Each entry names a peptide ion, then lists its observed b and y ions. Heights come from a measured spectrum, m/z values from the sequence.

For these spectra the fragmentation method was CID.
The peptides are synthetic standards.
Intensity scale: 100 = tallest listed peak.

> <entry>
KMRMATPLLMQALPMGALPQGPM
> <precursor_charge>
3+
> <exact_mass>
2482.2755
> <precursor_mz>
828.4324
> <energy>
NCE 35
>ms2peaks
> 247.111 ... 26% (y2)
> 304.133 ... 7% (y3)
> 360.188 ... 3% (b6++)
> 521.799 ... 15% (b9++)
> 529.244 ... 51% (y5)
> 587.319 ... 14% (b10++)
> 642.328 ... 17% (y6)
> 651.348 ... 12% (b11++)
> 686.867 ... 13% (b12++)
> 713.365 ... 2% (y7)
> 719.369 ... 8% (b6)
> 743.409 ... 52% (b13++)
> 770.387 ... 14% (y8)
> 791.935 ... 13% (b14++)
> 816.422 ... 3% (b7)
> 857.455 ... 9% (b15++)
> 901.427 ... 10% (y9)
> 921.485 ... 19% (b17++)
> 978.027 ... 100% (b18++)
> 998.480 ... 32% (y10)
> 1026.553 ... 4% (b19++)
> 1042.590 ... 2% (b9)
> 1090.582 ... 48% (b20++)
> 1111.564 ... 13% (y11)
> 1112.577 ... 20% (y21++)
> 1119.093 ... 58% (b21++)
> 1167.620 ... 1% (b22++)
> 1178.098 ... 1% (y22++)
> 1310.660 ... 5% (y13)
> 1441.700 ... 7% (y14)

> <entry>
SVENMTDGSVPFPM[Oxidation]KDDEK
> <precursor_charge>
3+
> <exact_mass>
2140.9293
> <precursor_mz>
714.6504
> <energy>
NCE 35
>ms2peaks
> 276.155 ... 5% (y2)
> 316.150 ... 4% (b3)
> 391.173 ... 2% (y6++)
> 391.182 ... 2% (y3)
> 430.193 ... 4% (b4)
> 439.700 ... 9% (y7++)
> 506.209 ... 1% (y4)
> 513.234 ... 3% (y8++)
> 561.234 ... 11% (b5)
> 561.760 ... 36% (y9++)
> 611.295 ... 8% (y10++)
> 634.304 ... 3% (y5)
> 654.811 ... 6% (y11++)
> 662.281 ... 5% (b6)
> 683.321 ... 32% (y12++)
> 740.835 ... 29% (y13++)
> 777.308 ... 3% (b7)
> 781.340 ... 1% (y6)
> 791.359 ... 100% (y14++)
> 834.330 ... 3% (b8)
> 856.879 ... 31% (y15++)
> 878.392 ... 2% (y7)
> 913.900 ... 79% (y16++)
> 921.362 ... 2% (b9)
> 933.898 ... 3% (b17++)
> 998.419 ... 4% (b18++)
> 1020.430 ... 4% (b10)
> 1025.461 ... 1% (y8)
> 1122.514 ... 2% (y9)
> 1264.551 ... 2% (b12)
> 1308.614 ... 1% (y11)
> 1365.635 ... 1% (y12)
> 1480.662 ... 1% (y13)

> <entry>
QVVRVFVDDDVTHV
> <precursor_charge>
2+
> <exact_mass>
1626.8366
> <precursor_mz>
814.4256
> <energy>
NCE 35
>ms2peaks
> 255.145 ... 11% (y2)
> 327.203 ... 1% (b3)
> 356.193 ... 10% (y3)
> 450.209 ... 2% (y8++)
> 455.261 ... 14% (y4)
> 472.272 ... 1% (b8++)
> 483.304 ... 6% (b4)
> 570.288 ... 19% (y5)
> 573.277 ... 1% (y10++)
> 582.372 ... 10% (b5)
> 587.299 ... 6% (b10++)
> 651.328 ... 2% (y11++)
> 685.315 ... 36% (y6)
> 687.357 ... 6% (b12++)
> 729.441 ... 8% (b6)
> 750.396 ... 5% (y13++)
> 755.886 ... 100% (b13++)
> 800.342 ... 10% (y7)
> 828.509 ... 11% (b7)
> 899.411 ... 7% (y8)
> 943.536 ... 38% (b8)
> 1046.479 ... 6% (y9)
> 1058.563 ... 24% (b9)
> 1145.547 ... 3% (y10)
> 1173.590 ... 34% (b10)
> 1272.658 ... 29% (b11)
> 1301.648 ... 1% (y11)
> 1373.706 ... 28% (b12)
> 1400.717 ... 1% (y12)

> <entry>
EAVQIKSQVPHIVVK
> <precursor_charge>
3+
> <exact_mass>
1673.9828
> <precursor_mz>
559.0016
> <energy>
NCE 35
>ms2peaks
> 173.128 ... 1% (y3++)
> 201.087 ... 5% (b2)
> 246.181 ... 3% (y2)
> 298.200 ... 2% (y5++)
> 300.155 ... 6% (b3)
> 345.250 ... 3% (y3)
> 346.726 ... 63% (y6++)
> 378.716 ... 1% (b7++)
> 396.261 ... 5% (y7++)
> 428.214 ... 2% (b4)
> 442.745 ... 4% (b8++)
> 458.334 ... 4% (y4)
> 460.290 ... 4% (y8++)
> 492.280 ... 39% (b9++)
> 503.806 ... 9% (y9++)
> 540.806 ... 4% (b10++)
> 541.298 ... 17% (b5)
> 567.853 ... 13% (y10++)
> 595.393 ... 6% (y5)
> 609.336 ... 1% (b11++)
> 624.395 ... 14% (y11++)
> 665.878 ... 2% (b12++)
> 669.393 ... 1% (b6)
> 688.425 ... 35% (y12++)
> 692.445 ... 100% (y6)
> 715.412 ... 4% (b13++)
> 737.959 ... 37% (y13++)
> 756.425 ... 32% (b7)
> 764.946 ... 21% (b14++)
> 773.477 ... 1% (y14++)
> 791.514 ... 6% (y7)
> 884.484 ... 4% (b8)
> 919.572 ... 1% (y8)
> 983.552 ... 7% (b9)
> 1006.604 ... 1% (y9)
> 1134.699 ... 1% (y10)
> 1247.783 ... 1% (y11)

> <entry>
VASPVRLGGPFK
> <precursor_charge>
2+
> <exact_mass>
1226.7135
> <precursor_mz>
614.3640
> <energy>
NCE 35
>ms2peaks
> 258.145 ... 7% (b3)
> 294.181 ... 2% (y2)
> 355.198 ... 4% (b4)
> 362.229 ... 1% (b7++)
> 391.234 ... 7% (y3)
> 419.251 ... 1% (b9++)
> 437.269 ... 3% (y8++)
> 448.255 ... 7% (y4)
> 454.266 ... 2% (b5)
> 485.795 ... 76% (y9++)
> 505.277 ... 9% (y5)
> 529.311 ... 100% (y10++)
> 541.311 ... 5% (b11++)
> 564.830 ... 38% (y11++)
> 610.367 ... 1% (b6)
> 618.361 ... 1% (y6)
> 723.451 ... 6% (b7)
> 774.462 ... 7% (y7)
> 780.473 ... 7% (b8)
> 837.494 ... 13% (b9)
> 873.531 ... 4% (y8)
> 934.547 ... 2% (b10)
> 970.583 ... 29% (y9)
> 1057.615 ... 17% (y10)
> 1081.615 ... 26% (b11)
> 1128.652 ... 2% (y11)

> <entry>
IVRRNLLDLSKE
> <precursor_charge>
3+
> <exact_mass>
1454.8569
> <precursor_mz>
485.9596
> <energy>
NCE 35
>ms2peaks
> 148.060 ... 10% (y1)
> 182.097 ... 1% (y3++)
> 185.134 ... 1% (b3++)
> 213.160 ... 1% (b2)
> 238.639 ... 1% (y4++)
> 263.185 ... 2% (b4++)
> 276.155 ... 5% (y2)
> 296.153 ... 1% (y5++)
> 320.206 ... 5% (b5++)
> 363.187 ... 5% (y3)
> 369.261 ... 1% (b3)
> 376.748 ... 2% (b6++)
> 409.237 ... 1% (y7++)
> 433.290 ... 5% (b7++)
> 466.258 ... 1% (y8++)
> 476.271 ... 18% (y4)
> 490.804 ... 55% (b8++)
> 525.362 ... 1% (b4)
> 544.309 ... 1% (y9++)
> 547.346 ... 16% (b9++)
> 590.862 ... 67% (b10++)
> 591.298 ... 54% (y5)
> 622.359 ... 2% (y10++)
> 639.405 ... 1% (b5)
> 654.909 ... 100% (b11++)
> 704.383 ... 1% (y6)
> 752.489 ... 1% (b6)
> 817.467 ... 1% (y7)
> 865.573 ... 1% (b7)
> 931.509 ... 1% (y8)
> 980.600 ... 1% (b8)
> 1093.684 ... 1% (b9)
> 1180.716 ... 1% (b10)

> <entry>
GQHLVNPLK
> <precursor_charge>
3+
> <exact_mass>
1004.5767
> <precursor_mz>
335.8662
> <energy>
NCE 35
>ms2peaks
> 147.113 ... 6% (y1)
> 162.077 ... 1% (b3++)
> 179.128 ... 22% (y3++)
> 186.087 ... 2% (b2)
> 236.150 ... 17% (y4++)
> 260.197 ... 14% (y2)
> 268.153 ... 33% (b5++)
> 285.684 ... 2% (y5++)
> 323.146 ... 2% (b3)
> 325.174 ... 16% (b6++)
> 342.226 ... 1% (y6++)
> 357.250 ... 100% (y3)
> 373.701 ... 5% (b7++)
> 410.756 ... 14% (y7++)
> 430.243 ... 5% (b8++)
> 436.230 ... 4% (b4)
> 471.293 ... 49% (y4)
> 474.785 ... 1% (y8++)
> 535.299 ... 15% (b5)
> 570.361 ... 1% (y5)
> 649.342 ... 5% (b6)
> 683.445 ... 1% (y6)

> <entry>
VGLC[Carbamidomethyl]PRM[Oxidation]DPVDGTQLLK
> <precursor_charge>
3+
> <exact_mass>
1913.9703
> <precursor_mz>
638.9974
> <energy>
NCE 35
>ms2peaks
> 187.144 ... 1% (y3++)
> 251.173 ... 1% (y4++)
> 260.197 ... 1% (y2)
> 270.181 ... 4% (b3)
> 330.208 ... 1% (y6++)
> 342.187 ... 1% (b6++)
> 373.281 ... 1% (y3)
> 387.721 ... 1% (y7++)
> 415.704 ... 1% (b7++)
> 430.212 ... 7% (b4)
> 437.256 ... 2% (y8++)
> 473.218 ... 48% (b8++)
> 485.782 ... 27% (y9++)
> 501.340 ... 1% (y4)
> 521.744 ... 8% (b9++)
> 527.265 ... 1% (b5)
> 543.295 ... 2% (y10++)
> 571.278 ... 16% (b10++)
> 602.387 ... 2% (y5)
> 616.813 ... 1% (y11++)
> 628.792 ... 14% (b11++)
> 657.302 ... 1% (b12++)
> 659.409 ... 18% (y6)
> 683.366 ... 1% (b6)
> 694.864 ... 2% (y12++)
> 707.826 ... 1% (b13++)
> 743.390 ... 100% (y13++)
> 771.856 ... 2% (b14++)
> 774.436 ... 42% (y7)
> 823.405 ... 87% (y14++)
> 828.398 ... 6% (b15++)
> 830.401 ... 1% (b7)
> 873.504 ... 5% (y8)
> 879.948 ... 21% (y15++)
> 884.940 ... 2% (b16++)
> 908.458 ... 52% (y16++)
> 945.428 ... 16% (b8)
> 970.557 ... 40% (y9)
> 1042.481 ... 1% (b9)
> 1085.584 ... 1% (y10)
> 1141.549 ... 1% (b10)
> 1232.619 ... 1% (y11)
> 1256.576 ... 1% (b11)
> 1414.645 ... 1% (b13)

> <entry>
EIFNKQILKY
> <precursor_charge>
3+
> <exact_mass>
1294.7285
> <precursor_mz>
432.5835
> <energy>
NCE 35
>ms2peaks
> 182.081 ... 7% (y1)
> 212.134 ... 3% (y3++)
> 243.134 ... 4% (b2)
> 268.676 ... 9% (y4++)
> 310.176 ... 6% (y2)
> 316.674 ... 2% (b5++)
> 332.705 ... 5% (y5++)
> 380.703 ... 2% (b6++)
> 390.202 ... 2% (b3)
> 396.753 ... 16% (y6++)
> 423.260 ... 100% (y3)
> 437.245 ... 2% (b7++)
> 453.774 ... 36% (y7++)
> 493.787 ... 1% (b8++)
> 504.245 ... 1% (b4)
> 527.308 ... 32% (y8++)
> 536.344 ... 54% (y4)
> 557.835 ... 4% (b9++)
> 632.340 ... 5% (b5)
> 664.403 ... 3% (y5)
> 760.399 ... 1% (b6)
> 792.498 ... 1% (y6)
> 873.483 ... 1% (b7)
> 986.567 ... 1% (b8)